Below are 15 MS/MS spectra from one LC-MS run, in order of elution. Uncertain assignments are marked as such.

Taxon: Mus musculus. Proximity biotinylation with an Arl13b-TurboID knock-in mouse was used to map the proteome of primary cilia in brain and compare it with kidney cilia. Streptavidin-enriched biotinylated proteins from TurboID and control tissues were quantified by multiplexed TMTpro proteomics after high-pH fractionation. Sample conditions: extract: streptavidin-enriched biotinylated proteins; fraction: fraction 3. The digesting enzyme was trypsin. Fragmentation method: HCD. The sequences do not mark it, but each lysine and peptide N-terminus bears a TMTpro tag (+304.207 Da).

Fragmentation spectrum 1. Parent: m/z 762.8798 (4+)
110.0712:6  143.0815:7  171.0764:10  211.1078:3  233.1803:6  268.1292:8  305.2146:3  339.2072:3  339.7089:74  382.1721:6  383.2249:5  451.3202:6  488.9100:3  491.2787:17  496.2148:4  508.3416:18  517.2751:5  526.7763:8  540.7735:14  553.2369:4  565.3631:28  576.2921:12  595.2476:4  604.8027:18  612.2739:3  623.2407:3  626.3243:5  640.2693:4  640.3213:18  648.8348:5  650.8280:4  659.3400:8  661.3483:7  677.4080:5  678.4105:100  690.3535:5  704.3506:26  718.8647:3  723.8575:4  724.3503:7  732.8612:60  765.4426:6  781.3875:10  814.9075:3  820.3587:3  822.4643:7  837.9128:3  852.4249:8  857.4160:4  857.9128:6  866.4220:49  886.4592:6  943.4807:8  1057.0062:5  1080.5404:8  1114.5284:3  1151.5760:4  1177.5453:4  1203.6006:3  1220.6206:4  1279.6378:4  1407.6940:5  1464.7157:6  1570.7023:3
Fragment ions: 110.07 = imm H, 143.08 = internal P(ox)G-CO, 171.08 = internal P(ox)G, 211.11 = internal PP(ox), 268.13 = internal P(ox)GP, 305.21 = tag ion, 339.71 = y4++, 382.17 = internal PP(ox)GN, 383.22 = y5++, 451.32 = y1, 491.28 = b2, 496.21 = internal PP(ox)GNN, 508.34 = y2, 540.77 = b8++, 553.24 = internal PP(ox)GNNG, 565.36 = y3, 576.29 = b9++, 604.80 = b10++, 640.32 = b11++, 650.83 = y11-NH3++, 659.34 = y11++, 661.35 = b4, 678.41 = y4, 704.35 = b12++, 723.86 = b13-H2O++, 724.35 = b13-NH3++, 732.86 = b13++, 765.44 = y5, 781.39 = b14++, 822.46 = y6, 837.91 = b15++, 857.42 = b16-H2O++, 857.91 = b16-NH3++, 866.42 = b16++, 886.46 = b6, 943.48 = b7, 1057.01 = b20++, 1080.54 = b8, 1151.58 = b9, 1177.55 = b23-NH3++, 1203.60 = y10-NH3, 1220.62 = y10, 1279.64 = b11, 1407.69 = b12, 1464.72 = b13
Likeliest peptide: GEP(ox)GPQGHAGAQGPP(ox)GPP(ox)GNNGSP(ox)GGK, probability 70%

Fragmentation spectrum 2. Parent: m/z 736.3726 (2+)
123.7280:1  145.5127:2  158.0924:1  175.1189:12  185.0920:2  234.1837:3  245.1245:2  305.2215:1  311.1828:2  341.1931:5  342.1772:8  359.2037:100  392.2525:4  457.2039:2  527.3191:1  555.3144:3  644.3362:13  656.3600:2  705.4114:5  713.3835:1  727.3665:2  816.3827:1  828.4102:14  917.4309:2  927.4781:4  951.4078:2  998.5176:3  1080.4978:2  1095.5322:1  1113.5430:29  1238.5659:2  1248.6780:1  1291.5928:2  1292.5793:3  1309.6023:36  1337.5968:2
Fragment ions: 158.09 = y1-NH3, 175.12 = y1, 185.09 = internal PS, 245.12 = y2-NH3, 341.19 = y3-H2O, 342.18 = y3-NH3, 359.20 = y3, 392.25 = b1, 457.20 = y4-NH3, 527.32 = a2, 555.31 = b2, 644.34 = y6, 656.36 = b3, 713.38 = b4, 727.37 = precursor-H2O++, 816.38 = y8, 828.41 = b5, 917.43 = y9, 927.48 = b6, 998.52 = b7, 1080.50 = y10, 1095.53 = b8-H2O, 1113.54 = b8
Likeliest peptide: SYTGDVADPSR, probability 99%
Mods: only the fixed ones; Cleavages seen: 9 of 10; Order not fixed by the main ion series: P9-S10

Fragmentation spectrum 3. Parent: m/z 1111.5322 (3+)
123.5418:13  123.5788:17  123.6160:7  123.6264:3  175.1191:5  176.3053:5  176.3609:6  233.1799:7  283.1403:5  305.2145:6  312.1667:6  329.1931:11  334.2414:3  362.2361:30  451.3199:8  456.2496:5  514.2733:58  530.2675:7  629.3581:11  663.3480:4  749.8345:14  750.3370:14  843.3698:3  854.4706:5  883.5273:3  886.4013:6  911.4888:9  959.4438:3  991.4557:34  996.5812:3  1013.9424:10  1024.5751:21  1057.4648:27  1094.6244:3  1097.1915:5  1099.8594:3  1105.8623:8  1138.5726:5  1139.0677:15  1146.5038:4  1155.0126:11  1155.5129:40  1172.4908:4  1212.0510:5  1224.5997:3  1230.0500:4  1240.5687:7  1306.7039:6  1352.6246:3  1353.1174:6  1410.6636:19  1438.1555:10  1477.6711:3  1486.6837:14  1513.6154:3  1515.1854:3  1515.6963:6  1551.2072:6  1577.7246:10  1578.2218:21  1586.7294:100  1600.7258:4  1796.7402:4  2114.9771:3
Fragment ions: 175.12 = y1, 283.14 = internal GPQ, 305.21 = tag ion, 312.17 = y3-NH3, 329.19 = y3, 334.24 = a1, 362.24 = b1, 514.27 = y5, 629.36 = b4, 749.83 = y15++, 750.34 = y15++ isotope, 854.47 = b6, 886.40 = y9, 911.49 = b7, 996.58 = a8, 1013.94 = y21++, 1024.58 = b8, 1057.46 = y11, 1105.86 = precursor-NH3+++, 1138.57 = b21++, 1139.07 = b21++ isotope, 1146.50 = y24-NH3++, 1155.01 = y24++, 1172.49 = y12, 1306.70 = b11, 1477.67 = y31-NH3++
Likeliest peptide: GPP(ox)GPQGLPGQP(ox)GTAGEP(ox)GRDGNP(ox)GSDGQPGR, probability 35%

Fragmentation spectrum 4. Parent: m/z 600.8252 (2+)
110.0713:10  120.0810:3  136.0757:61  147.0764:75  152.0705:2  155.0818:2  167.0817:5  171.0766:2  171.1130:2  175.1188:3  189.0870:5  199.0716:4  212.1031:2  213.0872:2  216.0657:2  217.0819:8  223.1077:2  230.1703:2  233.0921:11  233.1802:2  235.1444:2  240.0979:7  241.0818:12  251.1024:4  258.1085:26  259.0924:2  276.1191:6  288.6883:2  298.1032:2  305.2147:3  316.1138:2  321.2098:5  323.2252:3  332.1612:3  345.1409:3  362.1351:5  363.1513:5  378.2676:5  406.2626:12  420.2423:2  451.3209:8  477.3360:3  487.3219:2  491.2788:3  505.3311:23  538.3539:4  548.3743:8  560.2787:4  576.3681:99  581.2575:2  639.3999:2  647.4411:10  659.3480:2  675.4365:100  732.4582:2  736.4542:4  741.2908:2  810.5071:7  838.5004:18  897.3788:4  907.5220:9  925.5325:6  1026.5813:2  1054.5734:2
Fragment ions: 136.08 = imm Y, 147.08 = y1, 171.11 = internal VA, 189.09 = internal SE-CO, 199.07 = internal SE-H2O, 217.08 = internal SE, 223.11 = internal YS-CO, 233.09 = internal YS-H2O, 251.10 = internal YS, 258.11 = y2-H2O, 259.09 = y2-NH3, 276.12 = y2, 305.21 = tag ion, 345.14 = y3-H2O, 363.15 = y3, 378.27 = a1, 406.26 = b1, 477.34 = a2, 487.32 = b2-H2O, 505.33 = b2, 548.37 = a3, 576.37 = b3, 647.44 = a4, 675.44 = b4, 810.51 = a5, 838.50 = b5, 907.52 = b6-H2O, 925.53 = b6, 1026.58 = a7, 1054.57 = b7
Likeliest peptide: TVAVYSEQ, probability 99%
Mods: only the fixed ones; Cleavages seen: 7 of 7; Order not fixed by the main ion series: none

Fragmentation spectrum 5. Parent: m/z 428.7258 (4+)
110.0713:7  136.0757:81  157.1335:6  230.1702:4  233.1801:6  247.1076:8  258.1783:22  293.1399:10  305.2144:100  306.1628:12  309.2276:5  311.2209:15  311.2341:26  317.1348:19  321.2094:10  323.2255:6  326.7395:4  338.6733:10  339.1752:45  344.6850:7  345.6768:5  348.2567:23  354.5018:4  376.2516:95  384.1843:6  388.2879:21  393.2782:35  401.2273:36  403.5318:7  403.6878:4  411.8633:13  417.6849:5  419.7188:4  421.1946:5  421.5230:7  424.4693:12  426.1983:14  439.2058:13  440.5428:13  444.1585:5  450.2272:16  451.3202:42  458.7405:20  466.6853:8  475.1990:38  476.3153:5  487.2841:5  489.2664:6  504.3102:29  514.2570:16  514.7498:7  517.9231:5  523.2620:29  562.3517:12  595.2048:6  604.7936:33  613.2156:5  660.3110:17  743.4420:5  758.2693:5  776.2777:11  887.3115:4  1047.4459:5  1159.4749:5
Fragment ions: -
Likeliest peptide: unidentified

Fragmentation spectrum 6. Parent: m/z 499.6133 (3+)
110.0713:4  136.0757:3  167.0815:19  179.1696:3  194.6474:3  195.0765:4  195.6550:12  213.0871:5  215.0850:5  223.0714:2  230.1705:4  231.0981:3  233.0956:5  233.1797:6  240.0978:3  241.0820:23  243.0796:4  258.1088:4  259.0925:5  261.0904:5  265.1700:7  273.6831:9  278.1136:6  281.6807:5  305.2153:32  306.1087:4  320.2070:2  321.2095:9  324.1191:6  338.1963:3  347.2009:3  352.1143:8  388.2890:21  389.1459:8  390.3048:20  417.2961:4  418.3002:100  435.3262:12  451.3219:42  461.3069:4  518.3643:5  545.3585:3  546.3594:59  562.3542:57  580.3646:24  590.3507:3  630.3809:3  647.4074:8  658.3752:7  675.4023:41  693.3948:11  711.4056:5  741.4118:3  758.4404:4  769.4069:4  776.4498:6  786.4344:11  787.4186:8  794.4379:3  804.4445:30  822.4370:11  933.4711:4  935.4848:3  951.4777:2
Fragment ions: 215.09 = internal ME(-h2o)-CO, 231.10 = internal EE-CO, 233.10 = internal EM-CO, 240.10 = internal QE-H2O, 241.08 = internal EE-H2O, 243.08 = internal ME(-h2o), 258.11 = internal QE, 259.09 = internal EE, 261.09 = internal EM, 281.68 = y2++, 305.22 = tag ion, 338.20 = y3-H2O++, 347.20 = y3++, 390.30 = a1, 418.30 = b1, 451.32 = y1, 518.36 = a2, 546.36 = b2, 562.35 = y2, 647.41 = a3, 658.38 = b3-NH3, 675.40 = b3, 693.39 = y3, 776.45 = a4, 786.43 = b4-H2O, 787.42 = b4-NH3, 804.44 = b4, 822.44 = y4, 933.47 = y5-H2O, 935.48 = b5, 951.48 = y5
Likeliest peptide: IQEEME(-h2o)K, probability 80% or IQEE(-h2o)MEK, probability 5%
Positional isomers that this scan does not fully resolve.
From protein: Unconventional myosin-VI (Myo6, Q64331); Protein's organism: Mus musculus

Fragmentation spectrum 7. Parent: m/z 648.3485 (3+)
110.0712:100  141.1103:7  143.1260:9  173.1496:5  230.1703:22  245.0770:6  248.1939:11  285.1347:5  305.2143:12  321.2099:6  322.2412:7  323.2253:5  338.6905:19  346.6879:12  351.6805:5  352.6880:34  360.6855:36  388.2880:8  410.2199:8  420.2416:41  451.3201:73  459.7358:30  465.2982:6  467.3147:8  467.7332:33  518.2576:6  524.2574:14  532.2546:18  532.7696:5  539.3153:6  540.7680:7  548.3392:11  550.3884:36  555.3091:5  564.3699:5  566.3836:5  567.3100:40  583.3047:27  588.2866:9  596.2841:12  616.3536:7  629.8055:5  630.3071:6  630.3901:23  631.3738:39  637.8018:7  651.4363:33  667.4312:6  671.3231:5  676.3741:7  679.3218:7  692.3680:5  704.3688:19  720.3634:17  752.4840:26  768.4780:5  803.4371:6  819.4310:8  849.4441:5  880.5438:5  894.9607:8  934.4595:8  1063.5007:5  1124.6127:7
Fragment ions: 110.07 = imm H, 245.08 = internal DE, 305.21 = tag ion, 351.68 = b3-H2O++, 360.69 = b3++, 410.22 = b4++, 420.24 = b1, 451.32 = y1, 467.73 = b5++, 532.25 = b6++, 539.32 = a2, 550.39 = y2, 567.31 = b2, 596.28 = b7++, 637.80 = b8-H2O++, 651.44 = y3, 692.37 = a3, 720.36 = b3, 752.48 = y4, 819.43 = b4, 880.54 = y5, 934.46 = b5, 1063.50 = b6, 1124.61 = y7
Likeliest peptide: DFH(ox)VDEQTTVK, probability 75%

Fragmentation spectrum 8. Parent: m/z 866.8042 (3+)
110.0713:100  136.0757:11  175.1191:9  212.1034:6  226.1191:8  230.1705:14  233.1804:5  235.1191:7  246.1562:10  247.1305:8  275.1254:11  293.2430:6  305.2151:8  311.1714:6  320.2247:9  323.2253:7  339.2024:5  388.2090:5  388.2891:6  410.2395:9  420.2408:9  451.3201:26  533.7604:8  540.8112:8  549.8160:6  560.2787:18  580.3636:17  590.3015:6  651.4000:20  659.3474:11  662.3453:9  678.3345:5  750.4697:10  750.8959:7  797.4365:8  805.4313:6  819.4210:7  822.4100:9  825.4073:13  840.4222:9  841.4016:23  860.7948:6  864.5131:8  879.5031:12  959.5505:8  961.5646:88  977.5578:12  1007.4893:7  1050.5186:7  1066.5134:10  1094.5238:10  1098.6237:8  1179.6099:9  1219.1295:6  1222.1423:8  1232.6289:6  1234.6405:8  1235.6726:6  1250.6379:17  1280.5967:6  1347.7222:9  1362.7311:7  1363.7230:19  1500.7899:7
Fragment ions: 110.07 = imm H, 136.08 = imm Y, 212.10 = internal PN, 235.12 = internal HP, 247.13 = internal HH-CO, 275.13 = internal HH, 305.22 = tag ion, 311.17 = internal PNV, 388.21 = internal IHH, 420.24 = b1, 451.32 = y1, 540.81 = y7-H2O++, 549.82 = y7++, 580.36 = y2, 651.40 = y3, 662.35 = b3, 750.47 = y4, 750.90 = b11++, 819.42 = b12++, 825.41 = b4, 860.79 = precursor-H2O+++, 864.51 = y5, 961.56 = y6, 1066.51 = b7, 1098.62 = y7, 1179.61 = b8, 1232.63 = b9-H2O, 1235.67 = y8, 1250.64 = b9, 1363.72 = b10, 1500.79 = b11
Likeliest peptide: DQNYP(ox)GAIAIHHPNVAEK, probability 50%

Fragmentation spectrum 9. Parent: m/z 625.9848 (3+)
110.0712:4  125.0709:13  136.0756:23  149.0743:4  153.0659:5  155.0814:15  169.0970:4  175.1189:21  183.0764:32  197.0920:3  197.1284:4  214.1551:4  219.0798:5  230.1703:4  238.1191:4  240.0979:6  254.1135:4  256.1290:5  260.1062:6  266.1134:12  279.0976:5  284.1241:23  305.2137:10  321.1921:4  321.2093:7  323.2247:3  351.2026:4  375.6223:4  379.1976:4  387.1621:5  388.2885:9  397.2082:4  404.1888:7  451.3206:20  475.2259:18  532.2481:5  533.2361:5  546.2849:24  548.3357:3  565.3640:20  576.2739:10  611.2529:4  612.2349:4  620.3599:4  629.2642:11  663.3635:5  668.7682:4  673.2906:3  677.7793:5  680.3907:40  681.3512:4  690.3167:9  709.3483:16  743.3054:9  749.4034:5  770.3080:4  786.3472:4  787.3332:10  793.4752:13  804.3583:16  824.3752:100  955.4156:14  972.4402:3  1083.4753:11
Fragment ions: 136.08 = imm Y, 260.11 = internal MQ, 279.10 = internal YD, 305.21 = tag ion, 451.32 = y1, 546.28 = b3, 548.34 = y2-NH3, 565.36 = y2, 663.36 = y3-NH3, 680.39 = y3, 681.35 = a4, 709.35 = b4, 793.48 = y4, 824.38 = b5, 955.42 = b6, 1083.48 = b7
Likeliest peptide: D(-h2o)GSYDMQIDNK, probability 45% or DGS(-h2o)YDMQIDNK, probability 40%
Positional isomers that this scan does not fully resolve.
From protein: Methylcrotonoyl-CoA carboxylase subunit alpha, mitochondrial (Mccc1, Q99MR8); Protein's organism: Mus musculus

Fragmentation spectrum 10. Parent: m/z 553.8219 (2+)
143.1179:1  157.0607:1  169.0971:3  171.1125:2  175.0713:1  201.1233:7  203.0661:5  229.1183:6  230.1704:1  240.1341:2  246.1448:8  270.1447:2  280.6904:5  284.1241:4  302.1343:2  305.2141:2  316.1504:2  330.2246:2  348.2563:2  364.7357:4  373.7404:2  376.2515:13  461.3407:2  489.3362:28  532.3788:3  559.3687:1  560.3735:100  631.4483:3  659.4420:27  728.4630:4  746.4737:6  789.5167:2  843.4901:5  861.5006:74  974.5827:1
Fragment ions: 143.12 = internal AV-CO, 171.11 = internal AV, 175.07 = internal SD-CO, 203.07 = internal SD, 229.12 = y2-NH3, 246.14 = y2, 284.12 = internal VSD-H2O, 302.13 = internal VSD, 305.21 = tag ion, 316.15 = internal SDL, 348.26 = a1, 376.25 = b1, 461.34 = a2, 489.34 = b2, 532.38 = a3, 560.37 = b3, 631.45 = a4, 659.44 = b4, 728.46 = b5-H2O, 746.47 = b5, 843.49 = b6-H2O, 861.50 = b6, 974.58 = b7
Likeliest peptide: ALAVSDLN, probability 99%
Mods: only the fixed ones; Cleavages seen: 7 of 7; Order not fixed by the main ion series: none

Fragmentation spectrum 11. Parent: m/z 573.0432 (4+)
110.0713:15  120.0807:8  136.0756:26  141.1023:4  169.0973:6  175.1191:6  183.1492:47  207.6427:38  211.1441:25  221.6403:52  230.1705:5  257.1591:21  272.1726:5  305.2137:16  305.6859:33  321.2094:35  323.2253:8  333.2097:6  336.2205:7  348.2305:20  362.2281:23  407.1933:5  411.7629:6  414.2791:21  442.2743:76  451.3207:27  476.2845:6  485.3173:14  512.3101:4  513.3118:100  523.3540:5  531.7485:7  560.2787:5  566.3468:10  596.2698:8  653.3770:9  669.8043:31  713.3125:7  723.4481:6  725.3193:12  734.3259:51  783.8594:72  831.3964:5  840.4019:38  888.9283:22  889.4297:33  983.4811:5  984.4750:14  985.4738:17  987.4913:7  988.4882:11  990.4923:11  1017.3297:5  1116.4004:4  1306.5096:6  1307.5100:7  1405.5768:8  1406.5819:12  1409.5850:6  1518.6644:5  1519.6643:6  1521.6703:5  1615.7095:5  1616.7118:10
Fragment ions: 110.07 = imm H, 120.08 = imm F, 141.10 = internal AP-CO, 169.10 = internal AP, 183.15 = internal PL-CO, 211.14 = internal PL, 221.64 = b1++, 257.16 = b2++, 305.21 = tag ion, 305.69 = b3++, 362.23 = b4++, 411.76 = b5++, 414.28 = a1, 442.27 = b1, 451.32 = y1, 476.28 = b6++, 485.32 = a2, 513.31 = b2, 531.75 = y6++, 566.35 = y2, 596.27 = y7++, 653.38 = y3, 669.80 = y8++, 723.45 = b4, 725.32 = y9-H2O++, 734.33 = y9++, 783.86 = y10++, 831.40 = y11-H2O++, 840.40 = y11++, 888.93 = y12++, 889.43 = y12++ isotope
Likeliest peptide: HAPLVEFEEEESDK and a sodium ion in place of a proton (+21.982 Da), position not fixed by the fragments, probability 90%
From protein: Methylcrotonoyl-CoA carboxylase subunit alpha, mitochondrial (Mccc1, Q99MR8); Protein's organism: Mus musculus

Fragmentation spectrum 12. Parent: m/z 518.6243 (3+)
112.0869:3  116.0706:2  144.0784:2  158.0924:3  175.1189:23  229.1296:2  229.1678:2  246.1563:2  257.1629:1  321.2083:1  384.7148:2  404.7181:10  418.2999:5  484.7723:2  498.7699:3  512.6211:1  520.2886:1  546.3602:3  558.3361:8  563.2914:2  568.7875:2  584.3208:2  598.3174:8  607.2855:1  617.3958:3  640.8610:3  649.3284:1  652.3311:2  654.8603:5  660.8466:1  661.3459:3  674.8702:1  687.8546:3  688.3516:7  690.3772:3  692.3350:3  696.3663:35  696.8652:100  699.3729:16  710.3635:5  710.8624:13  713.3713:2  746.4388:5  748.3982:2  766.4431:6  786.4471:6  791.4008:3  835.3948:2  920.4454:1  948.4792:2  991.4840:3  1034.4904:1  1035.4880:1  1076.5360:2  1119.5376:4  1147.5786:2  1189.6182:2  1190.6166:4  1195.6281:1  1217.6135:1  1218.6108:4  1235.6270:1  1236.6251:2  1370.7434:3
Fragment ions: 112.09 = imm R-NH3, 158.09 = y1-NH3, 175.12 = y1, 229.13 = y2-NH3, 246.16 = y2, 404.72 = y7++, 418.30 = b1, 512.62 = precursor-H2O+++, 546.36 = b2, 558.34 = y5, 568.79 = y10++, 617.40 = b3, 692.34 = y6-NH3, 746.44 = b4, 791.40 = y7-NH3, 920.45 = y8-NH3, 991.48 = y9-NH3, 1119.54 = y10-NH3, 1195.63 = b8
Likeliest peptide: IQAEVEAQLAR + a sodium ion in place of a proton (+21.982 Da) (site open), probability 90%
From protein: Unconventional myosin-VI (Myo6, Q64331); Protein's organism: Mus musculus

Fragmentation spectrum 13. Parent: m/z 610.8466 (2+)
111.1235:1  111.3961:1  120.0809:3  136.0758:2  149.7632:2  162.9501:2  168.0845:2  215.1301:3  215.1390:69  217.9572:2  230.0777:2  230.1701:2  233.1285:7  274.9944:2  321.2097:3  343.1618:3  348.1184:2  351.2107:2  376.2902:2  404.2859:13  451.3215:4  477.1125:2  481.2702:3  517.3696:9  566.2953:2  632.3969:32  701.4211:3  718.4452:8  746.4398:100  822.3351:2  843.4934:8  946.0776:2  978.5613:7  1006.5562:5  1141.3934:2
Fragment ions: 136.08 = imm Y, 215.14 = y2, 230.08 = internal DN, 343.16 = internal LDN, 376.29 = a1, 404.29 = b1, 517.37 = b2, 632.40 = b3, 718.45 = a4, 746.44 = b4, 843.49 = b5, 978.56 = a6, 1006.56 = b6
Likeliest peptide: VLDNPYPV, probability 99%
Mods: only the fixed ones; Cleavages seen: 6 of 7; Order not fixed by the main ion series: P7-V8

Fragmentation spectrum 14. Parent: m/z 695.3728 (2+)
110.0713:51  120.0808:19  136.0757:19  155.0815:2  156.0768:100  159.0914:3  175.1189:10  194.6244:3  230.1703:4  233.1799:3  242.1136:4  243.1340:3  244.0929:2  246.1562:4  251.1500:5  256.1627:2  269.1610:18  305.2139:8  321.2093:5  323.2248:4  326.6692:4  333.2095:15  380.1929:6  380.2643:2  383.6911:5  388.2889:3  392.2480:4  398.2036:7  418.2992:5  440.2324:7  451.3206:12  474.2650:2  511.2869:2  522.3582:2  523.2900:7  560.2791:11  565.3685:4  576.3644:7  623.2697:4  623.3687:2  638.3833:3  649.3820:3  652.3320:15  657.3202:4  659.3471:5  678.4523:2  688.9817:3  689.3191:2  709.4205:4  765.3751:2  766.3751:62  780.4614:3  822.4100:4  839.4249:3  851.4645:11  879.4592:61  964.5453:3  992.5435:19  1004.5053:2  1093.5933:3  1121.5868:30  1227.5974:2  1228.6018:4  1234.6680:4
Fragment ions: 110.07 = imm H, 156.08 = y1, 243.13 = internal IE, 244.09 = internal EN, 251.15 = y2-H2O, 269.16 = y2, 305.21 = tag ion, 380.19 = y3-H2O, 392.25 = b1, 398.20 = y3, 511.29 = y4, 523.29 = b2, 652.33 = b3, 766.38 = b4, 851.46 = a5, 879.46 = b5, 964.55 = a6, 992.54 = b6, 1093.59 = a7, 1121.59 = b7, 1234.67 = b8
Likeliest peptide: SMENLIELH, probability 99%
Mods: only the fixed ones; Cleavages seen: 8 of 8; From protein: Tubby-related protein 3 (Tulp3, O88413); Protein's organism: Mus musculus; Order not fixed by the main ion series: none

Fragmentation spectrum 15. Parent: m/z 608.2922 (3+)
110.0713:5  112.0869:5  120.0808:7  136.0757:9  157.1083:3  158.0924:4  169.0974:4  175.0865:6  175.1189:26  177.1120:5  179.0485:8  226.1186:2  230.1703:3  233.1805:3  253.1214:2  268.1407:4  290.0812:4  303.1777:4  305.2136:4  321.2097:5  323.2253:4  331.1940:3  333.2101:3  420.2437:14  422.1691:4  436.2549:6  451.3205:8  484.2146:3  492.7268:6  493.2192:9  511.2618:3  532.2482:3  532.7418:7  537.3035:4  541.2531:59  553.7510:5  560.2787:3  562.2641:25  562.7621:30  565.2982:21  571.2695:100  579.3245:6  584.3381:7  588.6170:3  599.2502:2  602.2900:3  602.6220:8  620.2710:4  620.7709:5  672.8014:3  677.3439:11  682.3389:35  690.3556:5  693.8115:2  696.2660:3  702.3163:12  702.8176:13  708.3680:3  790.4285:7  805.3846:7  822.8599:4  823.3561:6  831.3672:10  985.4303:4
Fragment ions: -
Likeliest peptide: no reliable match